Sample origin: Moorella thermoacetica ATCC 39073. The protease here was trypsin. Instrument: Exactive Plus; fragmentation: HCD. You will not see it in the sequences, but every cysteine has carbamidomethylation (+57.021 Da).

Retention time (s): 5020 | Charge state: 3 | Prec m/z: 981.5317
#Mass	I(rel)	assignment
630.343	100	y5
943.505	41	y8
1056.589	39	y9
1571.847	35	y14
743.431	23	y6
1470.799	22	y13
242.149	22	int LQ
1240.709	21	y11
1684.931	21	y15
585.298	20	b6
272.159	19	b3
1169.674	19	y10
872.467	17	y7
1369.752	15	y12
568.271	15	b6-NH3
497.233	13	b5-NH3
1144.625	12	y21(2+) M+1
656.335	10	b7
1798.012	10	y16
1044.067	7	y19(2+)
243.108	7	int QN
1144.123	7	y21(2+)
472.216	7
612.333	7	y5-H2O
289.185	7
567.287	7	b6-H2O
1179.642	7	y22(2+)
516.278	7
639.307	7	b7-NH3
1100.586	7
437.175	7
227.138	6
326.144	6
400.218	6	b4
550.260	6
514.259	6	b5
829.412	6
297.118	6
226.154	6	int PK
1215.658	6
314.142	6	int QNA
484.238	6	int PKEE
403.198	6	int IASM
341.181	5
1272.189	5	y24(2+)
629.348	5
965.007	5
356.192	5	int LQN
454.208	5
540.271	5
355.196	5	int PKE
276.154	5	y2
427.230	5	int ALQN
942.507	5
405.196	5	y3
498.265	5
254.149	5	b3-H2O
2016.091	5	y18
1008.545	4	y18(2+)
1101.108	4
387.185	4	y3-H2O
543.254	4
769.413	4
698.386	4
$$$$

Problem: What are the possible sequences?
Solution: SALQNAASIASMLLTTEAIIAEIPKEEK [high, 99%]

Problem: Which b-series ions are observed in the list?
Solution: b3, b4, b5, b6 and b7.

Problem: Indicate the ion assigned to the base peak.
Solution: m/z 630.343 = y5; the last 5 residues (PKEEK), charge 1+.

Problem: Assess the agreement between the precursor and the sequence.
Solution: Since the calculated m/z is 981.5300, the error works out to +1.7 ppm.

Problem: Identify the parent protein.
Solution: Chaperonin GroEL 1 (groEL1, Q2RL13), residues 500 to 527; the same sequence is also encoded elsewhere (other genes: 1).